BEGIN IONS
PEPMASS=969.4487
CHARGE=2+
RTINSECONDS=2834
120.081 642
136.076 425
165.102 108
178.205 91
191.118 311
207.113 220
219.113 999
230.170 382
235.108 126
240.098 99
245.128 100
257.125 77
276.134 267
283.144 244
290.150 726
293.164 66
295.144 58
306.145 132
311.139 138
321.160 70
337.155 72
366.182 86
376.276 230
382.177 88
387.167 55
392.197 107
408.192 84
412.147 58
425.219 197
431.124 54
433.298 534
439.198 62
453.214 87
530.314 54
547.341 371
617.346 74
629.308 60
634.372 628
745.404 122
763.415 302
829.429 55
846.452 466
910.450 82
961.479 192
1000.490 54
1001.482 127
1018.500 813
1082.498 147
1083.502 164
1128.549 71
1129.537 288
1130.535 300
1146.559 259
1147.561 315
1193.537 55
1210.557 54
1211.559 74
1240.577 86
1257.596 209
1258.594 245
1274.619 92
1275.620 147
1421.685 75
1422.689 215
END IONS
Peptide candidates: {"FAAYFQQGDM(ox)ESNGK(tmt)": "very high"}
Mods: oxidation on M10 and a TMT 6/10/11-plex tag on K15
Chemical formula: C82[13C]4H125N20[15N]O28S
Monoisotopic mass: 1936.8828 Da
Error: +0.0 ppm
Explained intensity: 78%
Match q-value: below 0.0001
Taxon: Mus musculus
Interpreted peaks: 219.113 b2, 1018.500 y8-CH4SO, 290.150 b3, 120.081 imm. F, 634.372 y4, 433.298 y2, 846.452 y6-CH4SO, 136.076 imm. Y, 230.170 intact tag, 547.341 y3, 1147.561 y9-CH4SO 13C, 191.118 a2, 763.415 y5, 276.134 internal FQ, 1146.559 y9-CH4SO, 283.144 internal YF-CO, 376.276 y1, 207.113 internal AY-CO, 425.219 a4, 961.479 y7-CH4SO, 1083.502 y8 13C, 1082.498 y8, 311.139 internal YF, 306.145 internal AAY, 235.108 internal AY, 745.404 y5-H2O, 1274.619 y10-CH4SO, 382.177 internal AYF, 453.214 b4, 910.450 y6, 257.125 internal QQ, 1421.685 y11-CH4SO, 617.346 y4-NH3, 1211.559 y9 13C, 439.198 internal YFQ, 1193.537 y9-NH3, 1210.557 y9, 530.314 y3-NH3

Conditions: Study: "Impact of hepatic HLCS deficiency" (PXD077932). The sample analysed here came from Mus musculus. Experimental condition: run type: fraction series; material: liver; genotype: Hlcs floxed; time: 24 h fasted; tmt mix: eGFP-injected control and iCre-injected Hlcs liver knockout; fraction: 15. Digestion was done with trypsin. The instrument was Orbitrap Fusion Lumos, and the fragmentation method was HCD.